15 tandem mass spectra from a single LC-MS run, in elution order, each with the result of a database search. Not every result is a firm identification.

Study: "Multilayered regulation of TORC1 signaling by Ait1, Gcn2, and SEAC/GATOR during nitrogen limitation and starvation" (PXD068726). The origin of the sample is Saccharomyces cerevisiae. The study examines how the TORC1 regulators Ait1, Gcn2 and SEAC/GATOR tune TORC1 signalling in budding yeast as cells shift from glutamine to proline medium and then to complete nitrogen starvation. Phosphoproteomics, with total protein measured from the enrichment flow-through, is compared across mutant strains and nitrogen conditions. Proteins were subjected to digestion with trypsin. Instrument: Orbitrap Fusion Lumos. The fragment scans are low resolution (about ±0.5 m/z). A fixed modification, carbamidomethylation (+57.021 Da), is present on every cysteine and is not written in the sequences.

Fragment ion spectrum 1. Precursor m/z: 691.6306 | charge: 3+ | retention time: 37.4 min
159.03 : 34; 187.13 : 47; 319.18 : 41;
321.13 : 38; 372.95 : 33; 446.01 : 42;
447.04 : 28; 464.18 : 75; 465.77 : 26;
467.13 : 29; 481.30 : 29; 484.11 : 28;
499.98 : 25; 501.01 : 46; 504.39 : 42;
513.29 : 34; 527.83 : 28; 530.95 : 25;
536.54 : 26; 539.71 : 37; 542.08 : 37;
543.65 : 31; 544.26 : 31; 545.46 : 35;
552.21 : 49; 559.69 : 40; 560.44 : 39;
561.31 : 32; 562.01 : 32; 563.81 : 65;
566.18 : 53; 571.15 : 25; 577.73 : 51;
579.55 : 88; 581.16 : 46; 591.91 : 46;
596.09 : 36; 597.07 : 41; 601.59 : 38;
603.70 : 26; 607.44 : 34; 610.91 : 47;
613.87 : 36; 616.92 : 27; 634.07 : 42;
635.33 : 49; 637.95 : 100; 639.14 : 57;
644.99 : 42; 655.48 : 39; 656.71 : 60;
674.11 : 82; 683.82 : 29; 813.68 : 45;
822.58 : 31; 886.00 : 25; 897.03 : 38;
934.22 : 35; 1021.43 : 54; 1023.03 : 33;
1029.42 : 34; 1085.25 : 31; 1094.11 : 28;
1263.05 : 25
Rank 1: no peptide assigned

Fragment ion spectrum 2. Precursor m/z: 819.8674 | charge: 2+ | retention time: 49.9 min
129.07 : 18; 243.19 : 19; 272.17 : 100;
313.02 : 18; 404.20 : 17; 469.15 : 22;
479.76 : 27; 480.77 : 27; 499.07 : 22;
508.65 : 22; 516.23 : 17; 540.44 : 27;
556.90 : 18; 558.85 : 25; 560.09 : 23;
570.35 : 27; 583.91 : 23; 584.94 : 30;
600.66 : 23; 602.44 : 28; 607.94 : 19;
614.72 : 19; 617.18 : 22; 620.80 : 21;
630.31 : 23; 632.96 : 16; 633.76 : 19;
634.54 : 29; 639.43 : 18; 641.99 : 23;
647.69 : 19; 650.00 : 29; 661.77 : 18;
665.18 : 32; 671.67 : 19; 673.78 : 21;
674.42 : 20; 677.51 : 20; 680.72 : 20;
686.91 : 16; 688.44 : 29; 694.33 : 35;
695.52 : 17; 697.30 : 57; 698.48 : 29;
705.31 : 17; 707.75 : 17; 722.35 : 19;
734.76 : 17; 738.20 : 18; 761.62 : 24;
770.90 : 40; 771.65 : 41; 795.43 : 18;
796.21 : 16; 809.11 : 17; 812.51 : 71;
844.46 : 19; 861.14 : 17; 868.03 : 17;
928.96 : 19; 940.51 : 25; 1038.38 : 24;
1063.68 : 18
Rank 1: NQDENKDTQLT[Phospho]PR [0.75]
Ion assignments: 243.19: b2 | 272.17: y2 | 469.15: b4-H2O | 694.33: y5 | 695.52: y5 13C | 697.30: y6-H3PO4 | 698.48: y6-H3PO4 13C | 770.90: precursor-H3PO4++ | 795.43: y6 | 812.51: y7-H3PO4 | 844.46: b7 | 940.51: y8-H3PO4 | 1038.38: y8

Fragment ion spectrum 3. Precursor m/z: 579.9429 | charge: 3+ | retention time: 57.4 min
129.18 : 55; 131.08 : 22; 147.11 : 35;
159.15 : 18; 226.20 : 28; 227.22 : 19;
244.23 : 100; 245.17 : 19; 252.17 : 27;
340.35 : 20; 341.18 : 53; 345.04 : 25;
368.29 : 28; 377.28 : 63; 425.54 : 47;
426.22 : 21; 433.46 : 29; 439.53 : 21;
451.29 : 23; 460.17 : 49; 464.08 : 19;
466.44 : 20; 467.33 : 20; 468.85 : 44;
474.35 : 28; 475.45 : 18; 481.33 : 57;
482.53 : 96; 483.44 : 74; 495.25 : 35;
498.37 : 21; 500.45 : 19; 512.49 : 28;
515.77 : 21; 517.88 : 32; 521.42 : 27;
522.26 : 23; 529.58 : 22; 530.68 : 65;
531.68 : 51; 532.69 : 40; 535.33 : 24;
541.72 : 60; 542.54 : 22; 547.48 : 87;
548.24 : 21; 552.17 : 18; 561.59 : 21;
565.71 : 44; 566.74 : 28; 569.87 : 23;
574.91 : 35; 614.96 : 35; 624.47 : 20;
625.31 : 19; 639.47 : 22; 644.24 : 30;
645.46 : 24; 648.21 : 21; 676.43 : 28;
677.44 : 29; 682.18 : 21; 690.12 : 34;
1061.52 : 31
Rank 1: unidentified

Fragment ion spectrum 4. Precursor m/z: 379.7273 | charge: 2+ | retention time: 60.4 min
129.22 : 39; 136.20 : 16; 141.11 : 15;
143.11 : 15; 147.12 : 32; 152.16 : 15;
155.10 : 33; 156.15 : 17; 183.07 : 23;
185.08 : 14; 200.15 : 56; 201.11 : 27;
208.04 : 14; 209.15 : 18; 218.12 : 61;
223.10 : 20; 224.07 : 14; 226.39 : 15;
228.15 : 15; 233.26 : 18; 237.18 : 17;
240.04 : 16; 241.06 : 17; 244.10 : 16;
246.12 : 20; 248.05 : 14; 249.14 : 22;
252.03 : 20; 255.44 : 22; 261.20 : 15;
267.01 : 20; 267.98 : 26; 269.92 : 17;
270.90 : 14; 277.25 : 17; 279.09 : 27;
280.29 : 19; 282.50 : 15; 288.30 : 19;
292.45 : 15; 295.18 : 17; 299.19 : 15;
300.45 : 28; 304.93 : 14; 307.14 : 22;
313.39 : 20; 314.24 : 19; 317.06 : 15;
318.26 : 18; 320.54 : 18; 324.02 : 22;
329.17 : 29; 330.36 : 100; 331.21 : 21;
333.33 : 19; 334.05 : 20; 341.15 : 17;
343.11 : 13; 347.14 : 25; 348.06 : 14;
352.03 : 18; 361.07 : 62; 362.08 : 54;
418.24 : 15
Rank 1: NLLAEAK [0.45]; or QVIAEAK [0.05]
Ion assignments under the best match: 129.22: y1-H2O | 147.12: y1 | 200.15: a2 | 218.12: y2 | 228.15: b2 | 341.15: b3 | 347.14: y3 | 418.24: y4

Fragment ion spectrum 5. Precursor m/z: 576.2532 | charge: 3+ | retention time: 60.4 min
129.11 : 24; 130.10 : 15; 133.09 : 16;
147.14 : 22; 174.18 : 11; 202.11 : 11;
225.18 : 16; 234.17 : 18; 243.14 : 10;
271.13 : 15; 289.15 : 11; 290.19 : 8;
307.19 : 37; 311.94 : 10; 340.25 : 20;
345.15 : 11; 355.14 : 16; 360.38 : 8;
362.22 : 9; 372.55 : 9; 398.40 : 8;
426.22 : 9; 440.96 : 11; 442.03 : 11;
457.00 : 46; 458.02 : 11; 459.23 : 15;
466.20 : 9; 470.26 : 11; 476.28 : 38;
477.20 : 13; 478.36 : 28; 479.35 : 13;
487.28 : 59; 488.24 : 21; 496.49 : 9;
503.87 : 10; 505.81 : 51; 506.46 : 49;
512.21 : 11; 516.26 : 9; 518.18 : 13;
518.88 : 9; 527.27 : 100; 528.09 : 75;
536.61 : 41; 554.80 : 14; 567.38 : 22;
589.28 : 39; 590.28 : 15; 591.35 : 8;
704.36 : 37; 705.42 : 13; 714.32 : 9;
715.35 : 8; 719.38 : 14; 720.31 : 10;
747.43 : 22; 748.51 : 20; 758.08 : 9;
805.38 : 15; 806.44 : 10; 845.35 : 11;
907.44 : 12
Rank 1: NSSHSLS[Phospho]ETDLNQSK [0.55]; or NSSHS[Phospho]LSETDLNQSK [0.30]; or NSS[Phospho]HSLSETDLNQSK [0.10]
Ion assignments under the best match: 129.11: y1-H2O | 147.14: y1 | 174.18: a2 | 202.11: b2 | 234.17: y2 | 271.13: b3-H2O | 289.15: b3 | 345.15: y3-NH3 | 362.22: y3 | 426.22: b4 | 476.28: y4 | 477.20: y4 13C | 512.21: b9++ | 589.28: y5 | 590.28: y5 13C | 704.36: y6 | 705.42: y6 13C | 714.32: y13-H3PO4++ | 747.43: b13++ | 805.38: y7 | 806.44: y7 13C

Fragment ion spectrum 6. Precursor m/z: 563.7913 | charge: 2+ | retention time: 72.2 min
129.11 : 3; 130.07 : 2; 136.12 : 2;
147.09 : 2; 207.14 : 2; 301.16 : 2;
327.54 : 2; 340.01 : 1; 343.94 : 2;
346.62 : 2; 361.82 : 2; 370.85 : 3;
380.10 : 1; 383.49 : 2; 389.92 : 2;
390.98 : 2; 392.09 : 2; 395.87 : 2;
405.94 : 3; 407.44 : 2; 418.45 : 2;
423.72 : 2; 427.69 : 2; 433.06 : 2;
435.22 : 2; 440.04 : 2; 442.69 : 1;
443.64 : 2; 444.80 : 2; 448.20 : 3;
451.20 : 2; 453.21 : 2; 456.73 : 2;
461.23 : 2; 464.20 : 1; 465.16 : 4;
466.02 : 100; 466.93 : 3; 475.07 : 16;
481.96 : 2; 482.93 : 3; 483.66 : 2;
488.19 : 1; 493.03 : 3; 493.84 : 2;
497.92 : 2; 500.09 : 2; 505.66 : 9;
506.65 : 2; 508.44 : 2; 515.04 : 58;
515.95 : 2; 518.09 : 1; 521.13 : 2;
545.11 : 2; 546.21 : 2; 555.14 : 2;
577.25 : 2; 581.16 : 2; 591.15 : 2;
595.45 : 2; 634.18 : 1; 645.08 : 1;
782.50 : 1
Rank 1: not identified

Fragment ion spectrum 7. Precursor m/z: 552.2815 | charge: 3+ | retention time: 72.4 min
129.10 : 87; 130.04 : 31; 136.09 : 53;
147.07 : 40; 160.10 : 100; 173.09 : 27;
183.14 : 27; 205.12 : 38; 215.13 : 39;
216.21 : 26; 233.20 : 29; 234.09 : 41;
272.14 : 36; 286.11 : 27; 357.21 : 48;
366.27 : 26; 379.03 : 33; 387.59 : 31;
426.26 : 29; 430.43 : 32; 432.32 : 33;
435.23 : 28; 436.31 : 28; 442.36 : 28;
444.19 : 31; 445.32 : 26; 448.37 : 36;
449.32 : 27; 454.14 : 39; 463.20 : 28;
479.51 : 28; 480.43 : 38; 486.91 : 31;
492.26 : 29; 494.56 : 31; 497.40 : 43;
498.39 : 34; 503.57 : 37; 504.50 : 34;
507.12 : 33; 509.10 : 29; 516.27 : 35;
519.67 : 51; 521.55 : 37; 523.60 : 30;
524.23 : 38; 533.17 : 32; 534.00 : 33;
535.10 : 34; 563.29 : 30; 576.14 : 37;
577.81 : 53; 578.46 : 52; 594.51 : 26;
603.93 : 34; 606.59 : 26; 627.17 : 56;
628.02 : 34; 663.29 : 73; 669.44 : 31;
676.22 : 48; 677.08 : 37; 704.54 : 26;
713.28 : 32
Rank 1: MTAVINNHLHS[Phospho]PLK [0.99]
Precursor error: +9.9 ppm
Intensity explained: 16%
Order not fixed by the main ion series: M1-T2, A3-I5, N6-H10, P12-L13
Ion assignments: 147.07: y1 | 205.12: a2 | 233.20: b2 | 286.11: b3-H2O | 357.21: y3 | 426.26: y4-H3PO4 | 516.27: b5 | 519.67: precursor-H3PO4+++ | 524.23: y4 | 563.29: y5-H3PO4

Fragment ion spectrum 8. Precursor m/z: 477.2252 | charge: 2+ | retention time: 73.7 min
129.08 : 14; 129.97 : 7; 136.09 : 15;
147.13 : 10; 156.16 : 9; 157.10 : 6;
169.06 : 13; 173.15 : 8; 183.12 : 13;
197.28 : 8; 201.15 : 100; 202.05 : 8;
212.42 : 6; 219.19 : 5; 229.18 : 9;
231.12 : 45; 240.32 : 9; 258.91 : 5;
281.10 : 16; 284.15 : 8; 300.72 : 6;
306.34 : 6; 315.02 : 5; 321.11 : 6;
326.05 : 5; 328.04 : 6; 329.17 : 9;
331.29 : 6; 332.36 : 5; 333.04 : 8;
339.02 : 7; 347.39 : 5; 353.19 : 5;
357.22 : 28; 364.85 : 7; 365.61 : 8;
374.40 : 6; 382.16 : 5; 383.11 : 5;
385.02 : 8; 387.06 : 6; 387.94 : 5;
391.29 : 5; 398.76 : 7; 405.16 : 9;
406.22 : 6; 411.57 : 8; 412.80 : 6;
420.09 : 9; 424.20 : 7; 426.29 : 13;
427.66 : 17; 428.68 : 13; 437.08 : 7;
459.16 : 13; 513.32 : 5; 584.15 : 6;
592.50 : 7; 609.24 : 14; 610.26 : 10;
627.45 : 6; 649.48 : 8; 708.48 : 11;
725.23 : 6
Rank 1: not identified

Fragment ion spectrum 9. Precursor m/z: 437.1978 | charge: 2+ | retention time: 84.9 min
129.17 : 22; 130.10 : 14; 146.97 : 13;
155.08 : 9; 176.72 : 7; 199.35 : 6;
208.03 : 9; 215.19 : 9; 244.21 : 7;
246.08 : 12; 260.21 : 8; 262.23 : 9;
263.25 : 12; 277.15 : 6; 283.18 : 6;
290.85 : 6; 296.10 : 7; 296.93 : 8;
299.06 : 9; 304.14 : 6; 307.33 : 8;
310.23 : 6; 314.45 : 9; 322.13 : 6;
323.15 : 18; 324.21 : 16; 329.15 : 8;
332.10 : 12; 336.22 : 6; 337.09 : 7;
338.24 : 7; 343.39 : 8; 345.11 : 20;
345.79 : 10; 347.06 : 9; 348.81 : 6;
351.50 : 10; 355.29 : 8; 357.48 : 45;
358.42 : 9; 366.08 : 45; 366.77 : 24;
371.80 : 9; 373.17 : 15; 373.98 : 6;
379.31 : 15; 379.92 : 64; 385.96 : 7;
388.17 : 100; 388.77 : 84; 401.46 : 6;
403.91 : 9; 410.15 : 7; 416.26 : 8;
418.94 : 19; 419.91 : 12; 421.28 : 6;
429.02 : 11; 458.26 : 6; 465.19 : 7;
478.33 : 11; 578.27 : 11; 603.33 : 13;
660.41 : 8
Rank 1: no peptide assigned

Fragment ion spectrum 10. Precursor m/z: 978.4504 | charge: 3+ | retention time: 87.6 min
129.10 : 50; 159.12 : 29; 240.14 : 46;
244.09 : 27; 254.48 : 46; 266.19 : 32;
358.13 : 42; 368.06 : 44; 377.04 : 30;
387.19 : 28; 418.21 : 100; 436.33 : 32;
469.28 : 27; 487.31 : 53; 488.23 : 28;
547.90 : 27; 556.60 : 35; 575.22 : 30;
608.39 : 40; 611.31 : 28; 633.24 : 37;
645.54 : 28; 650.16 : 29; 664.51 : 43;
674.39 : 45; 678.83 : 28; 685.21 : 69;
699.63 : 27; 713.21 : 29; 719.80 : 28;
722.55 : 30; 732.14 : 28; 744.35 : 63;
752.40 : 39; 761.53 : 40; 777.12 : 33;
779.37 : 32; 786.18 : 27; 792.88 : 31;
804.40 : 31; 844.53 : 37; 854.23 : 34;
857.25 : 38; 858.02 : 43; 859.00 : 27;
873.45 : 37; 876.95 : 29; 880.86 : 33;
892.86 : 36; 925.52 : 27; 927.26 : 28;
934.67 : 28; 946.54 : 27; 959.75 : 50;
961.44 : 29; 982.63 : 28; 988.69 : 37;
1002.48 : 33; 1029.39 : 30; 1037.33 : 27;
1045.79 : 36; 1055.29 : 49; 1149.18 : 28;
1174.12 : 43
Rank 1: not identified

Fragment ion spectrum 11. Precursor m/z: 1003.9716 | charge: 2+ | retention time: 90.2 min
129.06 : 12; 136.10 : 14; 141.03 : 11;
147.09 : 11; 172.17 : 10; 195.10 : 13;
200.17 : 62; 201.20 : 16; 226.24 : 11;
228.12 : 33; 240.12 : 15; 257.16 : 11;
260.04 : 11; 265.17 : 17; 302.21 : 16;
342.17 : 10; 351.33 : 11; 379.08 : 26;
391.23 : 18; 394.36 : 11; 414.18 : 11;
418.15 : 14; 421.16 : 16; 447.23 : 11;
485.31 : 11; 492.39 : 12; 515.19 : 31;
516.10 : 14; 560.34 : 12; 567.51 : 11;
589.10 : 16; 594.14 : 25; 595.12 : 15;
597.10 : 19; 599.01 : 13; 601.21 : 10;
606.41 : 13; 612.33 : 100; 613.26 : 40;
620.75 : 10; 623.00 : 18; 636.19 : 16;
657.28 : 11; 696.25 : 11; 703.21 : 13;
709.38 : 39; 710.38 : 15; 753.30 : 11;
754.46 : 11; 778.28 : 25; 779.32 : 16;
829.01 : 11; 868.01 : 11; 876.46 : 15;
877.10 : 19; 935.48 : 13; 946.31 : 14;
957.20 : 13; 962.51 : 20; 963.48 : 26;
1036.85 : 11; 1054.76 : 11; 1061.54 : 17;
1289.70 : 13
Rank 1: NIYTNINNPSPS[Phospho]PPPSSK [0.95]
Precursor error: +7.0 ppm
Intensity explained: 42%
Order not fixed by the main ion series: N1-I2, T4-N5, I6-P9, P15-S17
Ion assignments: 129.06: y1-H2O | 136.10: Imm-Y | 147.09: y1 | 200.17: a2 | 228.12: b2 | 391.23: b3 | 418.15: y4 | 515.19: y5 | 516.10: y5 13C | 606.41: b5 | 612.33: y6 | 613.26: y6 13C | 709.38: y14-H3PO4++ | 779.32: y7 | 876.46: y8 | 962.51: y10-H3PO4 | 963.48: y9

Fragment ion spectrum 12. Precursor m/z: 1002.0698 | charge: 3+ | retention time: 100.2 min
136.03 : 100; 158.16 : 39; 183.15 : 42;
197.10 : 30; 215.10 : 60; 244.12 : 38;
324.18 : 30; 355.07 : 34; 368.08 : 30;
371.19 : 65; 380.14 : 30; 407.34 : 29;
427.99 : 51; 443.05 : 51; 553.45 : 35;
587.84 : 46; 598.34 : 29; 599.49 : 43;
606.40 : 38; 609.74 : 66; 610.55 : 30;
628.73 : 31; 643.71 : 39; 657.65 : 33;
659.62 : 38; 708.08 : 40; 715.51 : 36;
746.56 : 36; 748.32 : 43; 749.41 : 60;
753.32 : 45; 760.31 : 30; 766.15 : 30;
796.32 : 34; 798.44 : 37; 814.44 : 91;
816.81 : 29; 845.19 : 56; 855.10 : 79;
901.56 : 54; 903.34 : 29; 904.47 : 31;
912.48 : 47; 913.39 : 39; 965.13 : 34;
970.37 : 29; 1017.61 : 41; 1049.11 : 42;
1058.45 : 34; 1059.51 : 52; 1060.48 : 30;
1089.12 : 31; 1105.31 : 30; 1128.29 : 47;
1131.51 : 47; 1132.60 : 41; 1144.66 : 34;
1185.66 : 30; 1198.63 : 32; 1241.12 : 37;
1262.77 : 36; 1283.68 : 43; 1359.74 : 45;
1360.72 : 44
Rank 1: unknown

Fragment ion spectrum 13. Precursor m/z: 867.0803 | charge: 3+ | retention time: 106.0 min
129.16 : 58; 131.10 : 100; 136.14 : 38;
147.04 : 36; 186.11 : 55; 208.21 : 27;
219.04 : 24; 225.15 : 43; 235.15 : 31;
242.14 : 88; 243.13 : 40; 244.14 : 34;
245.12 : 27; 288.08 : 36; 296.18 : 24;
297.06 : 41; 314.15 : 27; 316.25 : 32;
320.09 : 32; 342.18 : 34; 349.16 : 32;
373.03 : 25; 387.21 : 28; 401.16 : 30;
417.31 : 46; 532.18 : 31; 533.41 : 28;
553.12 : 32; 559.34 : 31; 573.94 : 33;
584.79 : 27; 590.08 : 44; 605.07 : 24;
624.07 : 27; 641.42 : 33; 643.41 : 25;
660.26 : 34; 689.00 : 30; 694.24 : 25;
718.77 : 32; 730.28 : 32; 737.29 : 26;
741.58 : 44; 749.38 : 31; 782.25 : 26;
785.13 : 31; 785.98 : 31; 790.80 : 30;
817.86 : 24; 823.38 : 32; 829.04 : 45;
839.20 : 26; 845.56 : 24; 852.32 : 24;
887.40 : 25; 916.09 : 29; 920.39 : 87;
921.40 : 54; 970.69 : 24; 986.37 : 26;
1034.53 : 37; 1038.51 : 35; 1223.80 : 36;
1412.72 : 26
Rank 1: LQGQYVGVMITAS[Phospho]HNPYQDNGVK [0.70]; or LQGQYVGVMIT[Phospho]ASHNPYQDNGVK [0.25]
Ion assignments under the best match: 136.14: Imm-Y | 147.04: y1 | 242.14: b2 | 417.31: y4 | 532.18: y5 | 660.26: y6 | 823.38: y7 | 920.39: y8 | 921.40: y8 13C | 970.69: b17++ | 1034.53: y9 or b18++

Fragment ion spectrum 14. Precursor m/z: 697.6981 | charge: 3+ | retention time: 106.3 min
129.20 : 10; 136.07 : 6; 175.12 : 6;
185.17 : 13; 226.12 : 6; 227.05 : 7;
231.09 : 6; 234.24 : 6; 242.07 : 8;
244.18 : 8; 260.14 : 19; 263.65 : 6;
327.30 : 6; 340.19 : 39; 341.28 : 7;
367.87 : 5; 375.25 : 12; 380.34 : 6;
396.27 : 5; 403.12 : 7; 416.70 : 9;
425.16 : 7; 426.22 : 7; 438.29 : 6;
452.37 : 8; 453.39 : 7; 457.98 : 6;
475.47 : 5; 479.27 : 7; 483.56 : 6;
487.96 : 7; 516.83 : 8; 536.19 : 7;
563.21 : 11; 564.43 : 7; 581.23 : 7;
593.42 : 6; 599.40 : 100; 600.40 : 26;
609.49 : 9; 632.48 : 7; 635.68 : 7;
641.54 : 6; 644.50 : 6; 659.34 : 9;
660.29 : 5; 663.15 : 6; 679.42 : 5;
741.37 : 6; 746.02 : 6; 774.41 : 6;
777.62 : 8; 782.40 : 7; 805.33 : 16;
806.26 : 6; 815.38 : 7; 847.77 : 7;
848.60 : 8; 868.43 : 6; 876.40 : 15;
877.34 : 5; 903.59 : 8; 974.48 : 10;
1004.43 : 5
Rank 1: VRPGS[Phospho]IAAAALQANQTDISK [0.90]
Precursor error: +9.7 ppm
Intensity explained: 33%
Order not fixed by the main ion series: V1-A8, N14-Q15, T16-I18, S19-K20
Ion assignments: 234.24: y2 | 367.87: b8-H3PO4++ | 416.70: b8++ | 479.27: b5-H3PO4 | 563.21: y5 | 599.40: b12-H2O++ | 805.33: y7 | 806.26: y7 13C | 876.40: y8 | 877.34: y8 13C | 903.59: b9 | 974.48: b10 | 1004.43: y9

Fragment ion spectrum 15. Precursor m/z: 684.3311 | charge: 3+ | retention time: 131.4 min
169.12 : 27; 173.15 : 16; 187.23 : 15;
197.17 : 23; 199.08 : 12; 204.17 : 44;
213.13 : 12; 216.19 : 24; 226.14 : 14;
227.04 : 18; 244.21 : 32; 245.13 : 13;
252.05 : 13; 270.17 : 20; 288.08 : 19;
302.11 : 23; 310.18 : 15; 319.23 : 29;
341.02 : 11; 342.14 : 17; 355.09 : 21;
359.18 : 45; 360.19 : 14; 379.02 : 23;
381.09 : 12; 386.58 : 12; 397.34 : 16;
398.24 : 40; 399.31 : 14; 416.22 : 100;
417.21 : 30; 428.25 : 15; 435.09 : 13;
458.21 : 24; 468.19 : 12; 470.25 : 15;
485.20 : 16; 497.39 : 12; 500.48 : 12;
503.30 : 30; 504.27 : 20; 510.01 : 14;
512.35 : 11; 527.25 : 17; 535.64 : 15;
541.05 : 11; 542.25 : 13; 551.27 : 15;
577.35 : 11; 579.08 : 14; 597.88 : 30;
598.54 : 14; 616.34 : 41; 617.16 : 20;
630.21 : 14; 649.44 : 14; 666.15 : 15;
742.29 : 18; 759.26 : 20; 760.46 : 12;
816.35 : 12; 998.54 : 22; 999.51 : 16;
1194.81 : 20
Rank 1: no peptide assigned